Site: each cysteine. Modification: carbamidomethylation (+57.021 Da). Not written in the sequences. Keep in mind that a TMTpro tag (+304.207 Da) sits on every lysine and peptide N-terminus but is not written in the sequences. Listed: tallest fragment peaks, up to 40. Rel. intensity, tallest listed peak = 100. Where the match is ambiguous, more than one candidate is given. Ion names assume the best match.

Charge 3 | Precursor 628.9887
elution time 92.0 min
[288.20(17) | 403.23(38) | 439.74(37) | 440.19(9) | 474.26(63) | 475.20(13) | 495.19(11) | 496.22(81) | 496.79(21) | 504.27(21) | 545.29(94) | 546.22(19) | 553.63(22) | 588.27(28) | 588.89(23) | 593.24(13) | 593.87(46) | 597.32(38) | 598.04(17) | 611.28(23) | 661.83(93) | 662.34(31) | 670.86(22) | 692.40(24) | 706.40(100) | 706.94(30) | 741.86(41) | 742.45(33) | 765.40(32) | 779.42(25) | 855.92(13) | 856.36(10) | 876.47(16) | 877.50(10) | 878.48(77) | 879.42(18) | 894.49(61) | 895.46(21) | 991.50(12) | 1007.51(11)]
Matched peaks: 288.20 [y2] | 403.23 [y3] | 474.26 [y4] | 475.20 [y4 isotope] | 504.27 [y9++] | 545.29 [y5] | 546.22 [y5 isotope] | 588.27 [b8-H2O++] | 597.32 [b8++] | 661.83 [b9-H2O++] | 670.86 [b9++] | 692.40 [y6] | 706.40 [b10++] | 741.86 [b11++] | 765.40 [b4] | 779.42 [y7] | 855.92 [b13++] | 876.47 [y8-H2O] | 877.50 [y8-H2O isotope] | 878.48 [b5] | 879.42 [b5 isotope] | 894.49 [y8] | 895.46 [y8 isotope] | 991.50 [b6] | 1007.51 [y9]
Plausible peptides:
1. TDDELIDSFAADLR - 99%
Chemical formula: C75[13C]7H130N18[15N]2O30 | Monoisotopic mass: 1883.9437 Da | Intensity explained: 69% | Cleavages seen: 10 of 13 | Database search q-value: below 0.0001 | Protein match: Inositol-1-phosphate synthase (KY5_6933, A0A291QJR0) | Protein positions: 122-135 | Species: Streptomyces formicae

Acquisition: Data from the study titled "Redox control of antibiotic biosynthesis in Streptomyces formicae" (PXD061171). The sample comes from Streptomyces formicae. Sample conditions: material: whole-cell biomass; medium: SFM agar; time: 5 days growth. Digest: trypsin. Recorded with CID fragmentation (instrument: Orbitrap Eclipse). Fragment tolerance: 0.5 m/z.